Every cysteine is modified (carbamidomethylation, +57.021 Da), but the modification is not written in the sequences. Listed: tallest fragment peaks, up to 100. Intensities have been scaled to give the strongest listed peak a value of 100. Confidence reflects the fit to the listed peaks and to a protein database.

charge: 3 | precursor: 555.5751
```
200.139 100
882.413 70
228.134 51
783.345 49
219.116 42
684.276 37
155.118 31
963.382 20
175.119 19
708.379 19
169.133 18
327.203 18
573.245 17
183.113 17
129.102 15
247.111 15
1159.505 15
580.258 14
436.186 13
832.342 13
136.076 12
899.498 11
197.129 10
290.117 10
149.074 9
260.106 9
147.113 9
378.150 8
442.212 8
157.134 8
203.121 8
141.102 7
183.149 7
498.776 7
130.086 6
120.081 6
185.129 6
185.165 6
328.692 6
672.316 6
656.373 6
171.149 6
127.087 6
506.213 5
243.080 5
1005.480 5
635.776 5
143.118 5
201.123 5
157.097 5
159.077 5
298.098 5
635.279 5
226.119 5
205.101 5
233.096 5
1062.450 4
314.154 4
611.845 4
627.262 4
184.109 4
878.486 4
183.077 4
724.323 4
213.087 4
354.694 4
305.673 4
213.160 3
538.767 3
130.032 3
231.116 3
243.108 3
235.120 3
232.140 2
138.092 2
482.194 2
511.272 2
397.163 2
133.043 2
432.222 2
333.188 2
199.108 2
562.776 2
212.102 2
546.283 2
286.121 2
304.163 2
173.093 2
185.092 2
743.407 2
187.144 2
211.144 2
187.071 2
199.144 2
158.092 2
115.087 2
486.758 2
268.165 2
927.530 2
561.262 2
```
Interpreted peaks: 147.113 -> y1 +K, 436.186 -> y3 +CE, 573.245 -> y4 +H, 672.316 -> y5 +V, 832.342 -> y6 +C, 963.382 -> y7 +M, 482.194 -> y7^2+, 1062.450 -> y8 +V, 1159.505 -> y9 +P, 580.258 -> y9^2+, 247.111 -> b2 +M(+15.99)V, 378.150 -> b3 +M, 506.213 -> b4 +Q, 129.102 -> y1-H2O, 130.086 -> y1-NH3, 635.279 -> y10-H2O^2+, 635.776 -> y10-NH3^2+, 183.113 -> b2-CH4SO, 314.154 -> b3-CH4SO, 442.212 -> b4-CH4SO, 219.116 -> a2, 397.163 -> internal CVH, 724.323 -> internal PVMCVH, 133.043 -> C(cam) immonium
Call: M(+15.99)VMQPVMCVHCEK
ID confidence: leaning
Could also be: MVM(+15.99)QPVMCVHCEK, doubtful
The doubt is over which residue is modified.
Source protein: Molybdopterin oxidoreductase, iron-sulfur binding subunit (MXAN_6079, Q1CZF9) | Residues: 877-889 | Taxon: Myxococcus xanthus | Neutral mass: 1663.703 Da

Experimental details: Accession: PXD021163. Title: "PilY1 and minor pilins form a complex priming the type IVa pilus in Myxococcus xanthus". Origin (species): Myxococcus xanthus DK 1622. Experimental condition: strain: DK1622 derivative. The proteins had been digested by trypsin. The instrument was Q Exactive.